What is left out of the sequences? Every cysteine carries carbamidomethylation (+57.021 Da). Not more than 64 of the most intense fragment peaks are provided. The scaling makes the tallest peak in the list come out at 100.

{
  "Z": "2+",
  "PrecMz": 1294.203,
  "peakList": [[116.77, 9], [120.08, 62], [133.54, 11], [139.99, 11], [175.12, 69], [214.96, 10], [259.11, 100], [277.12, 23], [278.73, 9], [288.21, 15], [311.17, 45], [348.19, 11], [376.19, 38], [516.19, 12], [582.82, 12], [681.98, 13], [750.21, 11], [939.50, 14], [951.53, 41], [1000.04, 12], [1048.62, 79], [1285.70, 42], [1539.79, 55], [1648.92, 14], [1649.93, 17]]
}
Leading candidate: [Acetyl]-SFVPVNPRPFLQDLVNSFVTIR
Certainty: highly likely, 90%
Mods: acetylation on the N-terminus
Elemental formula: C121H187N31O32
Share of listed intensity explained: 87%
Backbone bonds with an ion: 7 of 21
Species: Neurospora crassa
Residues whose order the peaks leave open: S1-F2, P4-N6, P7-R8, P9-D13, L14-T20
Marked peaks:
* 120.08 = imm. F
* 175.12 = y_1
* 259.11 = b_2-H2O
* 277.12 = b_2
* 288.21 = y_2
* 311.17 = int. PVN
* 348.19 = a_3
* 376.19 = b_3
* 939.50 = b_8
* 951.53 = y_16++
* 1000.04 = y_17-NH3++
* 1048.62 = y_9
* 1285.70 = precursor-NH3++
* 1539.79 = b_13
* 1648.92 = y_14
* 1649.93 = y_14 13C

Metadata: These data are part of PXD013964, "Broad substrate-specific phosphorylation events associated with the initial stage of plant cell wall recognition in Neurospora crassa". Source species: Neurospora crassa. Recorded for this sample: strain: FGSC 2489; genotype: wild type; medium: Vogel's salts, pre-grown on 2% sucrose; treatment: cellobiose; dose: 0.5%; time: 2 minute. Digestion was done with trypsin. The spectra were recorded on Q Exactive.